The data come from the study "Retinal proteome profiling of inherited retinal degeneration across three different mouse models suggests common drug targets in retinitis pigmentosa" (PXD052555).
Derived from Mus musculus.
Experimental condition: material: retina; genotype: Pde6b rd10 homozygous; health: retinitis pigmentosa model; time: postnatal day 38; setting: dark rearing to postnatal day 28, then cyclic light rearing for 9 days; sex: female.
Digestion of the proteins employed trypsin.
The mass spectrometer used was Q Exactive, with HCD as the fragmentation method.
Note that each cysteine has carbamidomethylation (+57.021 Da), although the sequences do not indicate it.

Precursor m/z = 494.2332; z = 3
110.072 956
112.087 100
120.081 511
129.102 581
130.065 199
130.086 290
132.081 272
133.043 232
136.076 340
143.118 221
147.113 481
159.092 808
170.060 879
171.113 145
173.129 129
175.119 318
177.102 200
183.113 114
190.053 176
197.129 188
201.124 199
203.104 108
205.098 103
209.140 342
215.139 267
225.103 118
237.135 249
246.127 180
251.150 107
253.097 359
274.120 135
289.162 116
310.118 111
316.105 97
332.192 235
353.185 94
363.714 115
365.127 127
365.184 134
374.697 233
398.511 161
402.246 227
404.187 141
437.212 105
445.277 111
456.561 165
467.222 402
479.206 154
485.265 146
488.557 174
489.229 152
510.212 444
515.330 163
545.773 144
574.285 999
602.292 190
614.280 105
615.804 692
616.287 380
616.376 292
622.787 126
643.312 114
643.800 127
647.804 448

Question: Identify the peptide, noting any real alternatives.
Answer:
* WM[Oxidation]GLNDRLGSCR | near certain

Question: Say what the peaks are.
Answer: immonium R-NH3 112.087; immonium C(cam) 133.043; immonium W 159.092; y1 175.119; b2-H2O 316.105; y6++ 374.697; y4 479.206; precursor-NH3+++ 488.557; y8++ 489.229; y9++ 545.773; y10++ 574.285; y11-CH4SO++ 615.804; y11++ 647.804

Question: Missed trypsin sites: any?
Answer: n = 1; after R7.

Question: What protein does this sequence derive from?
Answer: Gamma-crystallin S (Crygs, O35486), residues 73 to 84.

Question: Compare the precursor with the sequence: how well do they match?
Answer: The theoretical value, m/z 494.2310, yields a relative error of +4.5 ppm.

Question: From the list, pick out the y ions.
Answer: y1, y4, y6, y8, y9, y10 and y11.